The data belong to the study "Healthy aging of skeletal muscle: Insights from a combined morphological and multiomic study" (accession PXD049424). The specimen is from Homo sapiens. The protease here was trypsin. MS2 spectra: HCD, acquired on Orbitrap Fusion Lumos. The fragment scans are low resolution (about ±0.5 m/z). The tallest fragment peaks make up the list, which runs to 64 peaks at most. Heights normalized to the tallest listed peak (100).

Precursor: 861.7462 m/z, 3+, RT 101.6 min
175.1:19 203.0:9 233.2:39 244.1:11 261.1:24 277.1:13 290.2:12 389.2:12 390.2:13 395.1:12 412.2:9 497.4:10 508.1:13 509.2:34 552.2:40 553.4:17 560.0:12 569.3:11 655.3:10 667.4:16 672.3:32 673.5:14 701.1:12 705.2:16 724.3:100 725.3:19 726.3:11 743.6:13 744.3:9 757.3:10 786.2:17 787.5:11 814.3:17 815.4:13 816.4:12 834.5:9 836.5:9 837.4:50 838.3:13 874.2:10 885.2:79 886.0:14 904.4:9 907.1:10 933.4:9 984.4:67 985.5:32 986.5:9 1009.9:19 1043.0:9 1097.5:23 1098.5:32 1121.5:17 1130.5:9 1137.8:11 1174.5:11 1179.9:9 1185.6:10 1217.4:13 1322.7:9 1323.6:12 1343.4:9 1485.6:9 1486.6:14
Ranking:
* LFEYGGFPPEANYLFLGDYVDR via the M+1 peak - good, 90%
Modifications: none | Chemical formula: C124H168N26O35 | Theoretical neutral mass: 2581.2165 Da | Intensity explained: 53% | Bonds covered: 13 of 21 | Protein match: Serine/threonine-protein phosphatase PP1-beta catalytic subunit (PPP1CB, P62140) | Position in protein: 74-95 | Protein's organism: Homo sapiens | Order not fixed by the main ion series: L1-F2, Y4-F7, P9-N12, G17-D18
Interpreted peaks: 175.1 y1, 233.2 a2, 261.1 b2, 290.2 y2, 389.2 y3, 390.2 b3, 552.2 y4, 553.4 y4+i, 667.4 y5 or b6, 724.3 y6, 725.3 y6+i, 743.6 b13^2, 814.3 b7, 836.5 y14^2, 837.4 y7, 838.3 y7+i, 885.2 y15^2, 984.4 y8, 985.5 y8+i, 1097.5 y9, 1322.7 b12, 1485.6 b13